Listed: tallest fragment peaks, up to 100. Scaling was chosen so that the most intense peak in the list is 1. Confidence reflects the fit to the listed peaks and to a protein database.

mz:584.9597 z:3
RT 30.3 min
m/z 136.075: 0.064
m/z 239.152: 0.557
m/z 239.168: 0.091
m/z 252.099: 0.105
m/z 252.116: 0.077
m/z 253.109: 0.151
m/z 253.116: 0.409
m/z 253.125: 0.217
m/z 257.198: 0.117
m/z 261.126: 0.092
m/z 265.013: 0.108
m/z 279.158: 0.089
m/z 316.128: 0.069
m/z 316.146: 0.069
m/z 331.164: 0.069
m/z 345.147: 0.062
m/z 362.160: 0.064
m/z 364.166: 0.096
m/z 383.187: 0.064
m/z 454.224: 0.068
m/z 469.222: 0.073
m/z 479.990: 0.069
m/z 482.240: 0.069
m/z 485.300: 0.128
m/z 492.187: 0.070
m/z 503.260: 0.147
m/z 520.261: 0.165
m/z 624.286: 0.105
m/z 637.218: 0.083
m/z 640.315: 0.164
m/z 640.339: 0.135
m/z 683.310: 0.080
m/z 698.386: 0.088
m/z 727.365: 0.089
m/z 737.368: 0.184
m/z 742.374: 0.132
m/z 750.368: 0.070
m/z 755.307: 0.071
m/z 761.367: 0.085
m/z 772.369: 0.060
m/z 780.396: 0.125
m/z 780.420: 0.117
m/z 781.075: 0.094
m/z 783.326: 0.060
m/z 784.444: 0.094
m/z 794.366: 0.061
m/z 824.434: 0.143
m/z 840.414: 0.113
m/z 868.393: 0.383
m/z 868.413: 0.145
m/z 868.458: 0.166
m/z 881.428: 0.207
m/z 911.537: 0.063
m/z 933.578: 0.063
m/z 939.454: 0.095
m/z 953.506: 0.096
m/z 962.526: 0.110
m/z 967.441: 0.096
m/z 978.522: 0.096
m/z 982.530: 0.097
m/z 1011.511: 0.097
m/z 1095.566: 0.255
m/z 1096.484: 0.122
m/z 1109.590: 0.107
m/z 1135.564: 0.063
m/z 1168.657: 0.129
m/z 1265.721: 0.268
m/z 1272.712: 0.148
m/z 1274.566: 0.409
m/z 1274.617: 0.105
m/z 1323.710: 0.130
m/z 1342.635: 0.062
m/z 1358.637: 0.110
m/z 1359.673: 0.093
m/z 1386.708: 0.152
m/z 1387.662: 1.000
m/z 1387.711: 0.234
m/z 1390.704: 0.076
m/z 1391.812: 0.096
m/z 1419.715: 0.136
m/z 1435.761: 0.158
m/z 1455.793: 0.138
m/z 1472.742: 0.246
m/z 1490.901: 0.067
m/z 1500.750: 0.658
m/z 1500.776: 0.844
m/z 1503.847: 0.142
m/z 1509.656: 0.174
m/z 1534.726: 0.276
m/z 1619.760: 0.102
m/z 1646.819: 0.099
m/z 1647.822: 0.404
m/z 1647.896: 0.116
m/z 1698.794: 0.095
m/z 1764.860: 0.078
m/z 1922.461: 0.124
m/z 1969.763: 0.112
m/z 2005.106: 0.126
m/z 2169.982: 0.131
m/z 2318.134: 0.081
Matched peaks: y2 +FS = 253.12, y11 = 1387.71, b7 = 868.41, b10 +KM(+15.99)M = 1274.57, b11 +I = 1387.66, b12 +I = 1500.75, b13 +F = 1647.82, y11-CH4SO = 1323.71, b12-NH3²⁺ = 742.37, a7 = 840.41, a11 = 1359.67, a12 = 1472.74, NQFI internal = 503.26, IKM(+15.99)M internal = 520.26, PHNQF internal = 624.29, PHNQFI internal = 737.37
Shortlist:
  MPHNQFIKM(+15.99)MIIFS (0.75)
  MPHNQFIKMM(+15.99)IIFS (0.25)
Localization is not certain.
Protein match: Lysosomal-associated transmembrane protein 5 (LAPTM5, Q13571)
Organism: Homo sapiens
Measured neutral mass: 1751.857 Da

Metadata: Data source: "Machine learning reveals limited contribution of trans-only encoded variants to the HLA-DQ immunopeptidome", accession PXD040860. This one is from Homo sapiens. Experimental condition: run type: fraction series; strain: IHW09013; material: HLA-homozygous B lymphoblastoid cells; medium: RPMI with 15% fetal bovine serum and sodium pyruvate; extract: HLA-DQ-bound peptides (SPVL3 antibody affinity eluate); fraction: RP-HPLC fraction 27. No digest: the peptides were measured without adding a protease. Acquired on TripleTOF 5600.